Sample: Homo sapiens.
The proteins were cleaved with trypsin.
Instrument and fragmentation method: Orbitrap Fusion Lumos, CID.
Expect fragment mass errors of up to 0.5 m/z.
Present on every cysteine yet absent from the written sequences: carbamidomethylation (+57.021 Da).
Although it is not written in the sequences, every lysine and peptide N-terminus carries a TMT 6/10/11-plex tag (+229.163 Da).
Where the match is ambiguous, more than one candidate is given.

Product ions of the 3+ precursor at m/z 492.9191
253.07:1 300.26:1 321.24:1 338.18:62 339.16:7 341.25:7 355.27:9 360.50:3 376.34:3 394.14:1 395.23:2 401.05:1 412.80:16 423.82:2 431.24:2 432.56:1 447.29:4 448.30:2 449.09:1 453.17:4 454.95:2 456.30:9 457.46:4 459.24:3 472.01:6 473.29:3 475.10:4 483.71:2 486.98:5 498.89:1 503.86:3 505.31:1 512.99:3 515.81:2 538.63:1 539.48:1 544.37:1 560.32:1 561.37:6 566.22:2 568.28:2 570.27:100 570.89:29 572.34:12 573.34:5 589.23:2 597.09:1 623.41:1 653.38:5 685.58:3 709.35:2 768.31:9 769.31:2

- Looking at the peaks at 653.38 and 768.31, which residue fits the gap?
  The step is 114.93; aspartate (D) has residue mass 115.03 and matches it.

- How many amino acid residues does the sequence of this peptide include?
  10 residues.

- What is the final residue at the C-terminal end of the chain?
  R, arginine.

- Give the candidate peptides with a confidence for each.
  GWVHDSIDYR 99%

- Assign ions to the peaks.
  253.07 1 none
300.26 1 none
321.24 1 none
338.18 62 y2
339.16 7 none
341.25 7 none
355.27 9 b4 2+
360.50 3 none
376.34 3 none
394.14 1 none
395.23 2 none
401.05 1 none
412.80 16 b5 2+
423.82 2 none
431.24 2 none
432.56 1 none
447.29 4 none
448.30 2 none
449.09 1 none
453.17 4 none
454.95 2 none
456.30 9 b6 2+
457.46 4 none
459.24 3 none
472.01 6 none
473.29 3 b2
475.10 4 none
483.71 2 none
486.98 5 none
498.89 1 none
503.86 3 none
505.31 1 none
512.99 3 b7 2+
515.81 2 none
538.63 1 none
539.48 1 none
544.37 1 none
560.32 1 none
561.37 6 none
566.22 2 none
568.28 2 none
570.27 100 b8 2+
570.89 29 none
572.34 12 b3
573.34 5 b3 isotope
589.23 2 none
597.09 1 none
623.41 1 none
653.38 5 y5
685.58 3 none
709.35 2 none
768.31 9 y6
769.31 2 y6 isotope

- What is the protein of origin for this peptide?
  Tyrosine-protein kinase BAZ1B (BAZ1B, Q9UIG0), residues 927 to 936.

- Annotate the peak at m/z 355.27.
  The identity of the m/z 355.27 peak is b4 2+: the first 4 residues (GWVH), charge 2+.

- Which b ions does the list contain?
  b2, b3, b4, b5, b6, b7 and b8.